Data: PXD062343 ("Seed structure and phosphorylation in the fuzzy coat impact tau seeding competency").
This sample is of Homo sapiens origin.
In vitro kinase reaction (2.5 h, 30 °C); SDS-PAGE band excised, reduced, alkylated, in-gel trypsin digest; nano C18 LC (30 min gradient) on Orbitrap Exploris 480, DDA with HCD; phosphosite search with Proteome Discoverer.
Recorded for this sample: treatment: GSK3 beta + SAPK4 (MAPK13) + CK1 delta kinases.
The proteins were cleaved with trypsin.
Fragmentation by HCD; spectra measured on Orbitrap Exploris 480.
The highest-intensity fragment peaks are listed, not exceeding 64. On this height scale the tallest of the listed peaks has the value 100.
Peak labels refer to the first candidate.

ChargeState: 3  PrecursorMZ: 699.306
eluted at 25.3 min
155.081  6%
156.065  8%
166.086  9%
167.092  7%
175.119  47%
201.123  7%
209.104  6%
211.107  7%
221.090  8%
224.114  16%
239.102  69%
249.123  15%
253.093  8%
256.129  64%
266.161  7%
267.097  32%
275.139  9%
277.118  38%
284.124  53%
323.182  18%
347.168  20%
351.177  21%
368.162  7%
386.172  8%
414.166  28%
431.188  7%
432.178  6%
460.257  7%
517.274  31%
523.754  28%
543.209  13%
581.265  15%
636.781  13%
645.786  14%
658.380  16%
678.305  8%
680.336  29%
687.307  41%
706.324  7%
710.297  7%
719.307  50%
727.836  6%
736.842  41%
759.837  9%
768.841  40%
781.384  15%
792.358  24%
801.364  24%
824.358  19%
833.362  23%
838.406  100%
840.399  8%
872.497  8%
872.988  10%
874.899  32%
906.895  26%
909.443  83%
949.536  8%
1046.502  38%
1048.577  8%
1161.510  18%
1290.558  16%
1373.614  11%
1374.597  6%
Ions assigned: y1 (175.119), y3 (347.168), y5 (517.274), y6 (680.336), y7 (781.384), y8 (838.406), y9 (909.443), y10 (1046.502), y10++ (523.754), y11++ (581.265), y12++ (645.786), y13++ (719.307), y14++ (768.841), y15++ (833.362), y16++ (906.895), b1 (155.081), b2 (284.124), b3 (431.188), y12-H2O++ (636.781), y13-CH4SO (1373.614), y13-CH4SO++ (687.307), y13-H2O++ (710.297), y14-CH4SO++ (736.842), y14-H2O++ (759.837), y15-CH4SO++ (801.364), y15-H2O++ (824.358), y16-CH4SO++ (874.899), b2-NH3 (267.097), b3-NH3 (414.166), b4-NH3 (543.209), a2 (256.129), int HA (209.104), int EF-CO (249.123), int DH (253.093), int EF (277.118)
Proposed peptide: (+26.02)-QEFEVM(+15.99)EDHAGTYGLGDR [moderate]